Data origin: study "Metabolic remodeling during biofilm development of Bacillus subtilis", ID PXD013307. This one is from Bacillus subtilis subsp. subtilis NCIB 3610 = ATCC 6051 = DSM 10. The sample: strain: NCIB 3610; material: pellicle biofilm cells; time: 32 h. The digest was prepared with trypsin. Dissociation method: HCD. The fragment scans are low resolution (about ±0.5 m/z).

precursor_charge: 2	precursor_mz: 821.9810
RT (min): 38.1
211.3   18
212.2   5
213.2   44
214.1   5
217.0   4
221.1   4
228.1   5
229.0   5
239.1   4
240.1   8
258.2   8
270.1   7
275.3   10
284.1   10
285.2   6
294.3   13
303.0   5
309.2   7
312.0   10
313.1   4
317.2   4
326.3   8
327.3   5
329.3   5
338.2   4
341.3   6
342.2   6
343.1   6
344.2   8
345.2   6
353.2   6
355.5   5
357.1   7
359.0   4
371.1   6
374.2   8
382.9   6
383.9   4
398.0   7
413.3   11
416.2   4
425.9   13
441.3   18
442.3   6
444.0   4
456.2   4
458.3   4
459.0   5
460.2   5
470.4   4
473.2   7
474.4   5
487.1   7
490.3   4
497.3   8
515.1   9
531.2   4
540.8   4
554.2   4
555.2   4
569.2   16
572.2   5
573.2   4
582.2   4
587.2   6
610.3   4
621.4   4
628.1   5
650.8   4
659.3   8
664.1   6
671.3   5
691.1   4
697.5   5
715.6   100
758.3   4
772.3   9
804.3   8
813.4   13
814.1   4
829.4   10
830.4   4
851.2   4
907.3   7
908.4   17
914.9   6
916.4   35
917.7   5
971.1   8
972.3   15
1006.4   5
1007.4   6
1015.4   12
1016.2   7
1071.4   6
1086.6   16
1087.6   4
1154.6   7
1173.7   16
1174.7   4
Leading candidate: VILGSSAVSNPPFVKK
Confidence: 99%
PTMs: none
Chemical formula: C76H127N19O21
Explained intensity: 36%
Protein: 1-(5-phosphoribosyl)-5-[(5-phosphoribosylamino)methylideneamino] imidazole-4-carboxamide isomerase (hisA, O35006)
Location: 103-118
Organism: Bacillus subtilis
Order not fixed by the main ion series: V1-I2, G4-S5, P11-F13
Marked peaks: 715.6 = y6; 213.2 = b2; 916.4 = y8; 1173.7 = y11; 1086.6 = y10; 1015.4 = y9; 275.3 = y2; 829.4 = y7; 659.3 = y13^2; 258.2 = y2-17; 374.2 = y3; 326.3 = b3; 1016.2 = y9 M+1; 470.4 = b5; 1174.7 = y11 M+1; 610.3 = b7-18; 1087.6 = y10 M+1; 830.4 = y7 M+1